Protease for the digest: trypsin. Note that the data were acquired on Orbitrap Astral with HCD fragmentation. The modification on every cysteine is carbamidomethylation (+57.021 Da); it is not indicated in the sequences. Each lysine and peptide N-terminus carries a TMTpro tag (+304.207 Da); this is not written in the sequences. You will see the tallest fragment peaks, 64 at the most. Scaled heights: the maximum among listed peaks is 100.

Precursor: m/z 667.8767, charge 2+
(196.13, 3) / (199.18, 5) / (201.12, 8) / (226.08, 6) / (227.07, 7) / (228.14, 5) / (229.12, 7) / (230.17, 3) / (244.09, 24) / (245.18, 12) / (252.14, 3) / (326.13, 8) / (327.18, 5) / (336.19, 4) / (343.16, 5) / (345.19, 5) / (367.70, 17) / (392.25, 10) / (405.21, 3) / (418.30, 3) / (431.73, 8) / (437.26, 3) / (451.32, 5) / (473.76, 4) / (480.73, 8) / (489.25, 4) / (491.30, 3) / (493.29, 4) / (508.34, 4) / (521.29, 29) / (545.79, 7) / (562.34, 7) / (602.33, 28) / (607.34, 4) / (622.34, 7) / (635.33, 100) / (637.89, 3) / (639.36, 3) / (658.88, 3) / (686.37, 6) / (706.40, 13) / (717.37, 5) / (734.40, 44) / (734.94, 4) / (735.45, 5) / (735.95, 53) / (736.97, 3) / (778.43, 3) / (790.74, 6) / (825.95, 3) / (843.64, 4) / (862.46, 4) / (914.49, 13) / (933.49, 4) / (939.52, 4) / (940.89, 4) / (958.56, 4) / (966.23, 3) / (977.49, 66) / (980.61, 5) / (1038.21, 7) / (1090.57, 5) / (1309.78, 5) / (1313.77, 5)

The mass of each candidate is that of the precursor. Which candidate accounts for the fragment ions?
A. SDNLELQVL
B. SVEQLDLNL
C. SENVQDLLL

Final answer: C, SENVQDLLL. Matched b and y fragment ions: 2 for A, 1 for B and 8 for C.

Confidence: 99%
Annotated peaks:
* 201.12 = int DL-CO
* 226.08 = int EN-H2O
* 228.14 = int VQ
* 229.12 = int DL
* 244.09 = int EN
* 245.18 = y2
* 343.16 = int ENV
* 392.25 = b1
* 493.29 = a2
* 521.29 = b2
* 607.34 = a3
* 635.33 = b3
* 658.88 = p-H2O²⁺
* 706.40 = a4
* 717.37 = b4-NH3
* 734.40 = b4
* 862.46 = b5
* 977.49 = b6
* 1090.57 = b7